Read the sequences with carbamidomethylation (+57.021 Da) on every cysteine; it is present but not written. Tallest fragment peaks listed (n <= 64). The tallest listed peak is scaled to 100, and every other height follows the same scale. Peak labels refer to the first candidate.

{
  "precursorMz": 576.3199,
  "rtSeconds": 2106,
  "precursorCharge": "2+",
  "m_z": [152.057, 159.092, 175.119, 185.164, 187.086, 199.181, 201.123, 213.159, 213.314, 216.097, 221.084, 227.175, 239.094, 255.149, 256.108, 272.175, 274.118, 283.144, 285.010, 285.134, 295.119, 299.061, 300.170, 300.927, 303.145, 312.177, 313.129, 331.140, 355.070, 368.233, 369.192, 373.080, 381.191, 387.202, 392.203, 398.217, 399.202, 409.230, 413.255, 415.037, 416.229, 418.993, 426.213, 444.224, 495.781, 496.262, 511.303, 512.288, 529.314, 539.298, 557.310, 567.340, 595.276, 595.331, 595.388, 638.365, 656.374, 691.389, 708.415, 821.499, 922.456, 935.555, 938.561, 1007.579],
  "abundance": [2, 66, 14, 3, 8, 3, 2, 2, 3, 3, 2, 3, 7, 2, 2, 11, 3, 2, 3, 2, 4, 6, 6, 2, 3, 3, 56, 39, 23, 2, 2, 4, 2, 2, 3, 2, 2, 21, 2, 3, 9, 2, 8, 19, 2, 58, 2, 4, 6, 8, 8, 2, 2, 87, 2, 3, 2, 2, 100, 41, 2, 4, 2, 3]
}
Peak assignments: {"y6": 708.415, "y5": 595.331, "Imm-W": 159.092, "y4": 496.262, "b3-H2O": 313.129, "y7": 821.499, "b3": 331.140, "y3": 409.230, "b4": 444.224, "y1": 175.119, "internal WL-CO": 272.175, "a4": 416.229, "b4-H2O": 426.213, "b5-H2O": 539.298, "b5": 557.310, "internal WL": 300.170, "a5": 529.314, "internal SW": 274.118, "internal LL-CO": 199.181, "y3-NH3": 392.203, "a3": 303.145, "y8": 1007.579, "internal LV-CO": 185.164, "internal LL": 227.175, "y2": 312.177, "b6-H2O": 638.365, "internal SWL-H2O": 369.192, "internal SW-H2O": 256.108, "internal WLL": 413.255, "b6": 656.374, "internal LV": 213.159, "y6-NH3": 691.389, "internal SWL": 387.202, "y8-NH3++": 495.781}
Peptide call: GSWLLVSPHR
How sure: very strong
Mods: none
Chemical formula: C53H82N16O13
Monoisotopic mass: 1150.6247 Da
Precursor mass error: +0.5 ppm
Explained intensity: 85%
Backbone bonds with an ion: 8 of 9
Residues whose order the peaks leave open: G1-S2

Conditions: Sample conditions: organism: Botrytis cinerea; strain: B05.10; material: mycelium; genotype: wild type; medium: YEPD; extract: anti-lactyllysine enriched tryptic peptides. enzyme=trypsin. Instrument used: Q Exactive HF. Fragmentation used: HCD.